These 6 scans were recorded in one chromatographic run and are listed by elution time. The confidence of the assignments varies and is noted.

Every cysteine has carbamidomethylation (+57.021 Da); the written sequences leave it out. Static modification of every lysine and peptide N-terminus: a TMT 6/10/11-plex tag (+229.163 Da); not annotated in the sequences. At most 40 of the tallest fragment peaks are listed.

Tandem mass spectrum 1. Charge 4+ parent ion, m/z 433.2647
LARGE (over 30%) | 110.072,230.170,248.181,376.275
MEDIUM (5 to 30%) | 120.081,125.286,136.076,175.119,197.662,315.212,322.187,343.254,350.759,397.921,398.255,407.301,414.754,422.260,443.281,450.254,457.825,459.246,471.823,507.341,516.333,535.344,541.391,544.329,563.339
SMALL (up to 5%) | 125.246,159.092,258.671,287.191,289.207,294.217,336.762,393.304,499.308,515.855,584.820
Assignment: KLLEAQQHFR picked at isotope +2
Estimated probability: 0.99
Other possibilities: none in contention
Labelled peaks:
175.119 → y1 +R
322.187 → y2 +F
459.246 → y3 +H
294.217 → b1²⁺ +K
350.759 → b2²⁺ +L
407.301 → b3²⁺ +L
471.823 → b4²⁺ +E
507.341 → b5²⁺ +A
110.072 → immonium H
120.081 → immonium F
230.170 → cleaved tag

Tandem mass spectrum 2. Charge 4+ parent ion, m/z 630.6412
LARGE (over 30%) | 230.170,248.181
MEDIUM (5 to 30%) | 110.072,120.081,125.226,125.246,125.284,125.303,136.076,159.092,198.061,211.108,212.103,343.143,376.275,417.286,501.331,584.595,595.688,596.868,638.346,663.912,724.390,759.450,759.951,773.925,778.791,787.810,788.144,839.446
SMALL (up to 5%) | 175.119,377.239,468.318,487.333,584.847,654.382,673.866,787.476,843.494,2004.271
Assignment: FVKPAPIDQETTKK picked at isotope +1
Estimated probability: 0.99
Other possibilities: none in contention
Labelled peaks:
376.275 → y1 +K
468.318 → y4²⁺ +TTK
596.868 → y6²⁺ +QE
654.382 → y7²⁺ +D
759.450 → y9²⁺ +PI
843.494 → y11²⁺ +PA
377.239 → b1 +F
417.286 → b3²⁺ +VK
501.331 → b5²⁺ +PA
663.912 → b8²⁺ +PID
120.081 → immonium F
230.170 → cleaved tag
759.951 → y9²⁺ isotope

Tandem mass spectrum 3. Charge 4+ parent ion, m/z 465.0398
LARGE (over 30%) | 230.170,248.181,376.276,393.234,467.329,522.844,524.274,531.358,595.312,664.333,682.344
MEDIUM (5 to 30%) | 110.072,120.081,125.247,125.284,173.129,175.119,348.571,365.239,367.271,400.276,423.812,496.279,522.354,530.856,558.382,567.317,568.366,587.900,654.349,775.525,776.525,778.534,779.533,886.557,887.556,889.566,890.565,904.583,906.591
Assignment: YMASIQSLKK picked at isotope +1
Estimated probability: 0.99
Other possibilities: none in contention
Labelled peaks:
376.276 → y1 +K
367.271 → y2²⁺ +K
423.812 → y3²⁺ +L
467.329 → y4²⁺ +S
531.358 → y5²⁺ +Q
587.900 → y6²⁺ +I
393.234 → b1 +Y
524.274 → b2 +M
595.312 → b3 +A
682.344 → b4 +S
522.354 → y5-H2O²⁺
522.844 → y5-NH3²⁺
664.333 → b4-H2O
365.239 → a1
496.279 → a2
567.317 → a3
654.349 → a4
558.382 → int. SLK
230.170 → cleaved tag

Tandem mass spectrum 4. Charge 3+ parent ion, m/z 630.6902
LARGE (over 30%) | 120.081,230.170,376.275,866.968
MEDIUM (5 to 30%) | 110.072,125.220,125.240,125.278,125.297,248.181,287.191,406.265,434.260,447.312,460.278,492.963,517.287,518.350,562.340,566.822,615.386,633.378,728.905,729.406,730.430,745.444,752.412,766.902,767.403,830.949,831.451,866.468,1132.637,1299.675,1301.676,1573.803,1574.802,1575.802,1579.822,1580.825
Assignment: unknown

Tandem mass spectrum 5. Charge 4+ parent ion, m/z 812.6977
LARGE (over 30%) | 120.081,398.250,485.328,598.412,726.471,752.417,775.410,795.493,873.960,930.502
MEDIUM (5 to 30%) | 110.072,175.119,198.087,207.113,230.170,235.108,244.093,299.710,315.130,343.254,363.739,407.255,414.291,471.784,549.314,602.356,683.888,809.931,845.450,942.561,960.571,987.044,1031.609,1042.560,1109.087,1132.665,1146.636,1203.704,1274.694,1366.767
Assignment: IAALQSFADQLIGADHYAKPEIFNR picked at isotope +1
Estimated probability: 0.99
Other possibilities: none in contention
Labelled peaks:
175.119 → y1 +R
549.314 → y4 +IFN
775.410 → y6 +PE
1132.665 → y7 +K
1203.704 → y8 +A
602.356 → y8²⁺
1366.767 → y9 +Y
683.888 → y9²⁺
752.417 → y10²⁺ +H
809.931 → y11²⁺ +D
845.450 → y12²⁺ +A
873.960 → y13²⁺ +G
930.502 → y14²⁺ +I
987.044 → y15²⁺ +L
343.254 → b1 +I
414.291 → b2 +A
485.328 → b3 +A
598.412 → b4 +L
726.471 → b5 +Q
960.571 → b7 +SF
1031.609 → b8 +A
1146.636 → b9 +D
1274.694 → b10 +Q
1042.560 → y16-NH3²⁺
795.493 → b6-H2O
942.561 → b7-H2O
207.113 → int. SF-CO
235.108 → int. SF
244.093 → int. DQ
315.130 → int. ADQ
110.072 → immonium H
120.081 → immonium F
230.170 → cleaved tag

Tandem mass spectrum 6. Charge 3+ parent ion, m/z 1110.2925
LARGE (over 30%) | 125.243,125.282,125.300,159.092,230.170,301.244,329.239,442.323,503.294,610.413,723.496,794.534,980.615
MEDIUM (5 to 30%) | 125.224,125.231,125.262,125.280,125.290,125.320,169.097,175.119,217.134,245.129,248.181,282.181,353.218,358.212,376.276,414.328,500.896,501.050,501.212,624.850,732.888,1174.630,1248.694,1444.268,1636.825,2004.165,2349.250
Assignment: VIPAIAWPFLLLQGDTDKLCDISGAR picked at isotope +1
Estimated probability: 0.90
Other possibilities: none in contention
Labelled peaks:
175.119 → y1 +R
503.294 → y5
1248.694 → y9
624.850 → y9²⁺
732.888 → y11²⁺ +TD
1636.825 → y13 +GD
1174.630 → y19²⁺
329.239 → b1 +V
442.323 → b2 +I
610.413 → b4 +PA
723.496 → b5 +I
794.534 → b6 +A
980.615 → b7 +W
301.244 → a1
414.328 → a2
169.097 → int. PA
217.134 → int. PF-CO
245.129 → int. PF
282.181 → int. IPA
353.218 → int. PAIA
358.212 → int. PFL
159.092 → immonium W
230.170 → cleaved tag

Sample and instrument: This sample is of Gadus morhua origin. Conditions of this sample: material: liver. Peptides were produced with trypsin as the protease. Recorded with HCD fragmentation (instrument: Q Exactive).